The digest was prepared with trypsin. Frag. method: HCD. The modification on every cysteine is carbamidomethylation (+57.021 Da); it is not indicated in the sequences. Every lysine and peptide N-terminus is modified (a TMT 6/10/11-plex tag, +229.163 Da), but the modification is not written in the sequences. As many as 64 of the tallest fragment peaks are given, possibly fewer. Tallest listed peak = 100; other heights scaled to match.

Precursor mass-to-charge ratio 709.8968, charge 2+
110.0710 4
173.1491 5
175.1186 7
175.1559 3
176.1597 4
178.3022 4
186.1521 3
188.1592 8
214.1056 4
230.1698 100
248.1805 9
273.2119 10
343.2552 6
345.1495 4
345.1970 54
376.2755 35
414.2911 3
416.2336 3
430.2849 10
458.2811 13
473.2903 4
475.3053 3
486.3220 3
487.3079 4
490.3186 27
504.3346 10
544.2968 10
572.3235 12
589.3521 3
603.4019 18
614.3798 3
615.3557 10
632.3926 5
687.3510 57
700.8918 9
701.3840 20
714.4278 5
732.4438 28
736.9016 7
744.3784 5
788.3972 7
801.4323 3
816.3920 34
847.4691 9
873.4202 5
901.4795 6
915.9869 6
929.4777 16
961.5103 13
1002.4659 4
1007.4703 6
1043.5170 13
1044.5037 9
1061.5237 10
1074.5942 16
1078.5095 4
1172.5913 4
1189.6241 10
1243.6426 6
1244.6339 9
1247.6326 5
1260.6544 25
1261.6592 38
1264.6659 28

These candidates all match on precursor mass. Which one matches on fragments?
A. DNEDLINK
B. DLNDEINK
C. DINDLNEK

B

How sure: very strong, 99%
Peaks accounted for:
  230.1698 tag ion
  345.1970 b1
  376.2755 y1
  430.2849 a2
  458.2811 b2
  473.2903 y2-17
  490.3186 y2
  572.3235 b3
  603.4019 y3
  687.3510 b4
  700.8918 p-18^2+
  701.3840 p-17^2+
  714.4278 y4-18
  732.4438 y4
  788.3972 a5
  816.3920 b5
  847.4691 y5
  901.4795 a6
  929.4777 b6
  961.5103 y6
  1043.5170 b7
  1074.5942 y7